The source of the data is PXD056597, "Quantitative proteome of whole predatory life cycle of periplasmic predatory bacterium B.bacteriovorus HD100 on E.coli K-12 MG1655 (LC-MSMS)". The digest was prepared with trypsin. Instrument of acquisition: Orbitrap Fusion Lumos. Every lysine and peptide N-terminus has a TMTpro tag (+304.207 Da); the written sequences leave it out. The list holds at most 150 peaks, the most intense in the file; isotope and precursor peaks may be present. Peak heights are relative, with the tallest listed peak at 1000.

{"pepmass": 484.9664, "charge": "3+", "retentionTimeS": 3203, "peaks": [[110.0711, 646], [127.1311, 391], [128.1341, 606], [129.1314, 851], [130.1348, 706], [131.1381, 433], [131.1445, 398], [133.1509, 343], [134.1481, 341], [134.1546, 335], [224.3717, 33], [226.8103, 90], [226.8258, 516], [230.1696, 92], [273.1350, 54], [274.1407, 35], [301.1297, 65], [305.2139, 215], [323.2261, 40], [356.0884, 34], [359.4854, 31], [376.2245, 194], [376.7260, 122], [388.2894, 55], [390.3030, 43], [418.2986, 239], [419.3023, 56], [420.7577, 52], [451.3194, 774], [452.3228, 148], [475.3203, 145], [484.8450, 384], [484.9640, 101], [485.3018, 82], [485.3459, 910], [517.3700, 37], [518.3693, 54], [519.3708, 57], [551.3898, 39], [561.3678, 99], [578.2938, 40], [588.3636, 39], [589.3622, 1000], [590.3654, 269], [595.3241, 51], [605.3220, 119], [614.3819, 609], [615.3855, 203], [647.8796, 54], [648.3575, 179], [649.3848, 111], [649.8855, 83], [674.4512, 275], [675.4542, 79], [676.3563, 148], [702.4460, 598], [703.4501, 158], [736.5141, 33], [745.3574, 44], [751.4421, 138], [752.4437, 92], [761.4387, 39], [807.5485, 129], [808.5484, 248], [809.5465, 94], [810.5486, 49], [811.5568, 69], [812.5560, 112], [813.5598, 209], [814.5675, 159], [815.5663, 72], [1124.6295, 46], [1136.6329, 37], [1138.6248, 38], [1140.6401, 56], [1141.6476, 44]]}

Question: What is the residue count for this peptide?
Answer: Its length is 7 residues.

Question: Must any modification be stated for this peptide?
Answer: No, there is none to report.

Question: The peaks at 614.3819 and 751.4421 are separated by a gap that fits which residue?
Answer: Gap 137.0602: histidine (H), residue mass 137.0589.

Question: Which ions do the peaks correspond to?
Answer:
* 110.0711 = Imm-H
* 127.1311 = reporter ion
* 128.1341 = reporter ion
* 129.1314 = reporter ion
* 130.1348 = reporter ion
* 131.1381 = reporter ion
* 131.1445 = reporter ion
* 133.1509 = reporter ion
* 134.1481 = reporter ion
* 134.1546 = reporter ion
* 273.1350 = int. HY-CO
* 301.1297 = int. HY
* 305.2139 = tag ion
* 376.2245 = y3^2
* 376.7260 = y3^2+i
* 390.3030 = a1
* 418.2986 = b1
* 419.3023 = b1+i
* 451.3194 = y1
* 452.3228 = y1+i
* 475.3203 = b2
* 484.9640 = precursor^3
* 485.3018 = precursor^3+i
* 561.3678 = a3
* 589.3622 = b3
* 590.3654 = b3+i
* 614.3819 = y2
* 615.3855 = y2+i
* 674.4512 = a4
* 675.4542 = a4+i
* 702.4460 = b4
* 703.4501 = b4+i
* 751.4421 = y3
* 752.4437 = y3+i

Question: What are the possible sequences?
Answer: {"IGNIHYK": 0.98}

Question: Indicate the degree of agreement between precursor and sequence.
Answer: From the calculated m/z, 484.9655, an error of +1.9 ppm follows.

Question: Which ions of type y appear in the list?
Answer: y1, y2 and y3.